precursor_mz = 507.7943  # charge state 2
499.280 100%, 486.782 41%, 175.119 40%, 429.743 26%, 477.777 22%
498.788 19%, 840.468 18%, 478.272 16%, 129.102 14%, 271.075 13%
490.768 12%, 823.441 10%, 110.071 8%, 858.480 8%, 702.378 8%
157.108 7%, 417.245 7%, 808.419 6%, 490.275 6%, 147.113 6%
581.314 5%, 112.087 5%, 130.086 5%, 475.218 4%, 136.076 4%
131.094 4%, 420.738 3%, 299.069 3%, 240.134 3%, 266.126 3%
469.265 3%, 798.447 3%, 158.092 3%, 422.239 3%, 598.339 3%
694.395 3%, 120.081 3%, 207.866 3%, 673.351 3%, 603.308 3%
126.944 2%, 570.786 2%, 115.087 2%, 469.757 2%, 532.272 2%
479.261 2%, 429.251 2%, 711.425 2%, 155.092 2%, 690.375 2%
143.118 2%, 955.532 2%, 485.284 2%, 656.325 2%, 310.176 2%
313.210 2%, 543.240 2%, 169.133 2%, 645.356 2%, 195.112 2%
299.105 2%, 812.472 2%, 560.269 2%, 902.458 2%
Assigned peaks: 175.119 (y(1)), 417.245 (y(3)), 603.308 (y(5)), 702.378 (y(6)), 858.480 (y(7)), 429.743 (y(7)^2), 313.210 (b(2)), 598.339 (b(5)), 711.425 (b(6)), 840.468 (b(7)), 420.738 (b(7)^2), 157.108 (y(1)-H2O), 158.092 (y(1)-NH3), 581.314 (b(5)-NH3), 694.395 (b(6)-NH3), 823.441 (b(7)-NH3), 812.472 (a(7)), 498.788 (p-H2O^2), 499.280 (p-NH3^2), 112.087 (R-NH3 immonium)
Candidates:
- RRVGELER (very strong)
Mods: none
Intensity explained: 55%
Bond coverage: 6 of 7
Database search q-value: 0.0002
Protein match: Golgin subfamily A member 2 (GOLGA2, Q08379)
Protein positions: 263-270
Protein's organism: Homo sapiens

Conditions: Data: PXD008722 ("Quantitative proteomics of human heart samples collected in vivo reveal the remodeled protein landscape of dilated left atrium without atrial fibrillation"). Species: Homo sapiens. The sample: material: right atrium biopsy; clinical group: mitral valve regurgitation; fraction: 1. Protease used: trypsin. Instrument used: Q Exactive. Fragmentation used: HCD.